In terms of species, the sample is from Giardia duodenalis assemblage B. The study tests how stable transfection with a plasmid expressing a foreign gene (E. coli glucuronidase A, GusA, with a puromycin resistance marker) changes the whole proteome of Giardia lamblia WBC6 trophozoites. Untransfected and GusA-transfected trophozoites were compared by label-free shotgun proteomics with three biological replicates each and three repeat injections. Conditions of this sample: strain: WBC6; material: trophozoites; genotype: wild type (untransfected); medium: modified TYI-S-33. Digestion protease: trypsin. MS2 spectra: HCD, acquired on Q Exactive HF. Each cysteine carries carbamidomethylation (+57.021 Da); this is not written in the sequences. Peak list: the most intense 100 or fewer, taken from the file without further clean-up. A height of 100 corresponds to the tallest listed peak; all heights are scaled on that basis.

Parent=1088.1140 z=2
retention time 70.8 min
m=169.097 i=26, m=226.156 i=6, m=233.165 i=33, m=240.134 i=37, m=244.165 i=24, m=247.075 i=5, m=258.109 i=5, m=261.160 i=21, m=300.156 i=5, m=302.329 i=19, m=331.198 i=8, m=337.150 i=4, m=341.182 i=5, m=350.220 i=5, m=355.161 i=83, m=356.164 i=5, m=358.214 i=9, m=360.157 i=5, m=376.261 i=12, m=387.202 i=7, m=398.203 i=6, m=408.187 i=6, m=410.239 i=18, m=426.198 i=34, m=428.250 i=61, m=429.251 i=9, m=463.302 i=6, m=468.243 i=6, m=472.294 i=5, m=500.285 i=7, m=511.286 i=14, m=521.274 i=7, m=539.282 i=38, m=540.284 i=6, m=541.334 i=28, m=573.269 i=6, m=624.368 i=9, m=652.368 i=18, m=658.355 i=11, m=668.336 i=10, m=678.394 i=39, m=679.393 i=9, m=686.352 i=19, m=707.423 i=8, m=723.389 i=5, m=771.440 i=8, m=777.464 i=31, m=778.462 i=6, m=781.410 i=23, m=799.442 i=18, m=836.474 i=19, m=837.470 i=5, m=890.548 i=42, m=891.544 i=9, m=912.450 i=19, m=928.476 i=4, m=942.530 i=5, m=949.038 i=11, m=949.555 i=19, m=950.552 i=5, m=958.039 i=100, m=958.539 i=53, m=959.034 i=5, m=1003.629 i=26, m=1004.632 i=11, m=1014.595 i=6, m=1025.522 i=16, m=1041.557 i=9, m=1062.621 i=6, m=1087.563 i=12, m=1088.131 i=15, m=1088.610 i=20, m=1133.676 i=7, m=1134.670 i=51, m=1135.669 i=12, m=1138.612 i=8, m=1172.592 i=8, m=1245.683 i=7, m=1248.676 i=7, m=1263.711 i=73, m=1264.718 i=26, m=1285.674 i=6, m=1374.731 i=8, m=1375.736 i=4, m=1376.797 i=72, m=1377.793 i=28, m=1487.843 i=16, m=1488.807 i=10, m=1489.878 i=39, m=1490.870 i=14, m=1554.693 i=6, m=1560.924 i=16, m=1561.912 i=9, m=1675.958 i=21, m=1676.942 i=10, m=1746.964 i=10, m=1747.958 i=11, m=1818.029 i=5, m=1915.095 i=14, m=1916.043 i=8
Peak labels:
- 169.097: int. PA
- 226.156: y2-H2O
- 233.165: a2
- 240.134: int. PAA
- 244.165: y2
- 258.109: int. AAD
- 261.160: b2
- 300.156: int. DAL
- 331.198: y3
- 350.220: int. IVH
- 355.161: int. PAAD
- 356.164: int. PAAD isotope
- 358.214: b3
- 410.239: y4-H2O
- 426.198: int. PAADA
- 428.250: y4
- 429.251: y4 isotope
- 463.302: int. IIVH
- 472.294: a5
- 500.285: b5
- 539.282: int. PAADAL
- 540.284: int. PAADAL isotope
- 541.334: y5
- 658.355: a7
- 668.336: b7-H2O
- 678.394: y6
- 679.393: y6 isotope
- 686.352: b7
- 771.440: a8
- 777.464: y7
- 778.462: y7 isotope
- 781.410: b8-H2O
- 799.442: b8
- 890.548: y8
- 891.544: y8 isotope
- 949.038: y18-H2O^2
- 958.039: y18^2
- 958.539: y18^2 isotope
- 959.034: y18^2 2nd isotope
- 1003.629: y9
- 1004.632: y9 isotope
- 1014.595: y19^2
- 1041.557: b10
- 1134.670: y10
- 1135.669: y10 isotope
- 1172.592: b11
- 1245.683: y11-H2O
- 1263.711: y11
- 1264.718: y11 isotope
- 1285.674: b12
- 1376.797: y12
- 1377.793: y12 isotope
- 1489.878: y13
- 1490.870: y13 isotope
- 1560.924: y14
- 1675.958: y15
- 1746.964: y16
- 1747.958: y16 isotope
- 1818.029: y17
- 1915.095: y18
Leading candidate: FLPAADALLEMIIVHLPSPK (prob. 99%)
Modified residues: none | Explained intensity: 78% | Backbone bonds with an ion: 18 of 19 | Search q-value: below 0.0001 | Source protein: Protein Translation Elongation factor 2 (EF-2) (QR46_1356, A0A132NX19) | Position in protein: 375-394 | Protein's organism: Giardia duodenalis | Neutral mass: 2174.213 Da